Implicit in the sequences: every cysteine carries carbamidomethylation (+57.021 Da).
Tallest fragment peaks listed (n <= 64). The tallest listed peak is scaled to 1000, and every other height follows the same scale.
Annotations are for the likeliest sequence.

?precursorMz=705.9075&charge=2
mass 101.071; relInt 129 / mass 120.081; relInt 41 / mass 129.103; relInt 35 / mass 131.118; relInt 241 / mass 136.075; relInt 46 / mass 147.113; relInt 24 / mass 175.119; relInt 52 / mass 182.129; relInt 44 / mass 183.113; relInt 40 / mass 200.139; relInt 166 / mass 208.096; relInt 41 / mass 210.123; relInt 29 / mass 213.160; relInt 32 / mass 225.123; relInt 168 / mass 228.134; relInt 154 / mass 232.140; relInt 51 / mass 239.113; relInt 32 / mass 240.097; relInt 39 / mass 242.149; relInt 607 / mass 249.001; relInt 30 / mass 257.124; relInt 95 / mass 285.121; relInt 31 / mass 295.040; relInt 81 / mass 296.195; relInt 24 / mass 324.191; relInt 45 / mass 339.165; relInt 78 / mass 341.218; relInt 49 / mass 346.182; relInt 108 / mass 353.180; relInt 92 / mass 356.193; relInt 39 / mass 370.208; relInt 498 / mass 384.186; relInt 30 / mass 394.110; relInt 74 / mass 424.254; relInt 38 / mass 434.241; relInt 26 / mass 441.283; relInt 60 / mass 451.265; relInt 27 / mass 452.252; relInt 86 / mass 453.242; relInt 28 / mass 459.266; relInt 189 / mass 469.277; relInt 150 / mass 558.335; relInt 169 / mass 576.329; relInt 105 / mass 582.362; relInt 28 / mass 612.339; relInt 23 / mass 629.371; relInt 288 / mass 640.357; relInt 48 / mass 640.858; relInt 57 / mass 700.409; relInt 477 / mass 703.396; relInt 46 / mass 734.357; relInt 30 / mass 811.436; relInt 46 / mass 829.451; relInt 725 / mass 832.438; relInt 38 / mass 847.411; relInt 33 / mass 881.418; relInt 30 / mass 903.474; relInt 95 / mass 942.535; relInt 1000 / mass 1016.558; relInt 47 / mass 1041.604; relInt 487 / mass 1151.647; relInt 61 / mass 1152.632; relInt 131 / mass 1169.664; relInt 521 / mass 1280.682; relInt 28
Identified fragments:
y1 175.119
y2 232.140
y3 346.182
y4 459.266
y5 558.335
y6 629.371
y7 700.409
y8 829.451
y9 942.535
y10 1041.604
y11 1169.664
b2 242.149
b3 370.208
b4 469.277
b5 582.362
y6-NH3 612.339
y8-H2O 811.436
y11-H2O 1151.647
y11-NH3 1152.632
y11-H2O 2+ 576.329
y12-NH3 1280.682
y12-H2O 2+ 640.357
b2-NH3 225.123
b3-NH3 353.180
b4-H2O 451.265
b4-NH3 452.252
a4 441.283
int(QV-CO) 200.139
int(VI) 213.160
int(QV) 228.134
int(QQ) 257.124
int(QVI) 341.218
int(QQV) 356.193
immonium Q 101.071
y12-H2O 2+ isotope 640.858
Likeliest peptide: LQQVIEAAVLNGR
Confidence: secure
Modified residues: none; Chemical formula: C61H107N19O19; Theoretical neutral mass: 1409.7991 Da; Mass error: +1.0 ppm; Intensity explained: 83%; Bond coverage: 11 of 12; From protein: Ribonuclease J (rnj, A0ABM5LVU7); Residues: 238-250; Protein's organism: Bacillus atrophaeus; Precursor neutral mass: 1409.800 Da; Order not fixed by the main ion series: L1-Q2

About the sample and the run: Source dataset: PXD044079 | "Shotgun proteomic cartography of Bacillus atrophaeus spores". Sampled organism(s): Bacillus atrophaeus ATCC 9372. Enzyme: trypsin. The instrument was Q Exactive HF.